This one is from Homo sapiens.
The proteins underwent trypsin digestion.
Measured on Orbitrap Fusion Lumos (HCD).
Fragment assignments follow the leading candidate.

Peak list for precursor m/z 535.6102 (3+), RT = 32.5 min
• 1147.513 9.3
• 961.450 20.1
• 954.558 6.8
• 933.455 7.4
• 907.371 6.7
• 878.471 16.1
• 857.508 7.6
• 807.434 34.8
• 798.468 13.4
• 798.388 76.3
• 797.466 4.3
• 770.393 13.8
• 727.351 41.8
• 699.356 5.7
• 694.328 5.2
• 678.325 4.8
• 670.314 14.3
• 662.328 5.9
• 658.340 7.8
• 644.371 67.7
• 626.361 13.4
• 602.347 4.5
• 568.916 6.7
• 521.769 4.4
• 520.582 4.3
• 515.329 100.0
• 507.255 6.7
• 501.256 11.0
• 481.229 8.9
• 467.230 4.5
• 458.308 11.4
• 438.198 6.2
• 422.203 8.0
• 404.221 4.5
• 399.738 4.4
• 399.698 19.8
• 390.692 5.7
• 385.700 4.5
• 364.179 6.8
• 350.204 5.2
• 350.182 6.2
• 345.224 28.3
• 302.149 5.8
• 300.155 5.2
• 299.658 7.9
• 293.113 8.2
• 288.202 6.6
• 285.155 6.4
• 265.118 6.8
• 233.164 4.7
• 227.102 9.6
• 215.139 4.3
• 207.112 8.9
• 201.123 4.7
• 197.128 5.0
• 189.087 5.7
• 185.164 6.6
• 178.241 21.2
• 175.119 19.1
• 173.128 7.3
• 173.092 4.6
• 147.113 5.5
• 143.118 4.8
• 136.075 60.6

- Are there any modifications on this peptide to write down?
  No, there is none to report.

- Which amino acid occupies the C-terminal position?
  Arginine (R).

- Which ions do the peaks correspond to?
  515.33 (y5) | 798.39 (b7) | 644.37 (y6) | 136.08 (immonium Y) | 727.35 (b6) | 807.43 (y7) | 345.22 (y3) | 961.45 (b8) | 399.70 (b7(2+)) | 175.12 (y1) | 878.47 (y8) | 770.39 (a7) | 626.36 (y6-H2O) | 458.31 (y4) | 501.26 (b4) | 227.10 (int(PE)) | 1147.51 (b10) | 481.23 (b8(2+)) | 293.11 (int(YE)) | 299.66 (b5(2+)) | 933.46 (a8) | 265.12 (int(YE-CO)) | 364.18 (b6(2+)) | 288.20 (y2) | 699.36 (a6) | 390.69 (b7-H2O(2+)) | 300.16 (int(EGL)) | 404.22 (y7(2+))

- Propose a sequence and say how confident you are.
  WRGTPEAYEGLGIR
Confidence in the match: almost certain
Other candidates: none in contention

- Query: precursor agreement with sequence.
  Error -1.2 ppm vs. calculated m/z 535.6108.